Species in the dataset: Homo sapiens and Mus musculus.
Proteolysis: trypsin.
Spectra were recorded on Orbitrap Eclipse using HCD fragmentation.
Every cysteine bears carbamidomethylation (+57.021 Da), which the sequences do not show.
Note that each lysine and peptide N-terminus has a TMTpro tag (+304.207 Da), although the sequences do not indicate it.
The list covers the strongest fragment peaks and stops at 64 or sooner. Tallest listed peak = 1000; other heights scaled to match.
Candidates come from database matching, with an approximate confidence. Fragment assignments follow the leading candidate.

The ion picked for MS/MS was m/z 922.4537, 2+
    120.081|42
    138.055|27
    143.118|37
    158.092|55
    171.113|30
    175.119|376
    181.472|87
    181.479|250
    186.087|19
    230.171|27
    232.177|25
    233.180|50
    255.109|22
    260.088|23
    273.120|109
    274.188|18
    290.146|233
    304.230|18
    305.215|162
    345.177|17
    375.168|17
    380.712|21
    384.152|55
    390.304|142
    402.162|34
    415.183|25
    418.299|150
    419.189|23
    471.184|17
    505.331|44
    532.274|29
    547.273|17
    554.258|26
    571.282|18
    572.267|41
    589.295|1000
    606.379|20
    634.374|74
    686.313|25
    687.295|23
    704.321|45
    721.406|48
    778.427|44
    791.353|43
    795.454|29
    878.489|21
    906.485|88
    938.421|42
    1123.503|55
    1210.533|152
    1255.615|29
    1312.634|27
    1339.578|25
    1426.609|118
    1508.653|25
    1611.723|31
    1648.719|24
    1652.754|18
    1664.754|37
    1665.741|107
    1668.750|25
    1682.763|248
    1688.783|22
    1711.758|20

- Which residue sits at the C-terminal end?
  It is arginine (R).

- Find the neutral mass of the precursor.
  Mass (neutral) 1842.893 Da, computed as (m/z − 1.00728) × 2.

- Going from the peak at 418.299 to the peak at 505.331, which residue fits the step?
  That is a gap of 87.032, so it matches serine (S) (residue mass 87.032).

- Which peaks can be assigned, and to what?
  175.119 (y1) | 290.146 (y2) | 419.189 (y3) | 532.274 (y4) | 589.295 (y5) | 704.321 (y6) | 791.353 (y7) | 938.421 (y8) | 1123.503 (y10) | 1210.533 (y11) | 1339.578 (y12) | 1426.609 (y13) | 418.299 (b1) | 505.331 (b2) | 634.374 (b3) | 721.406 (b4) | 778.427 (b5) | 906.485 (b6) | 1255.615 (b9) | 1312.634 (b10) | 158.092 (y1-17) | 273.120 (y2-17) | 402.162 (y3-17) | 571.282 (y5-18) | 572.267 (y5-17) | 686.313 (y6-18) | 687.295 (y6-17) | 1652.754 (b13-17) | 390.304 (a1) | 606.379 (a3) | 878.489 (a6) | 143.118 (internal GL-28) | 171.113 (internal GL) | 186.087 (internal GQ) | 260.088 (internal SDG) | 415.183 (internal DGLE) | 120.081 (imm(F)) | 305.215 (tag ion)

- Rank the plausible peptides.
  ISESGQFSDGLEDR, very high

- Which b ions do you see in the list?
  b1, b2, b3, b4, b5, b6, b9 and b10.

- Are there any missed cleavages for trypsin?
  No.

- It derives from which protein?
  Transmembrane protein 163 (TMEM163, Q8TC26, Homo sapiens), residues 54 to 67; the same sequence is also encoded elsewhere (other genes: 1).

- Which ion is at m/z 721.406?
  Assignment for m/z 721.406: b4, i.e. the first 4 residues (ISES), charge 1+.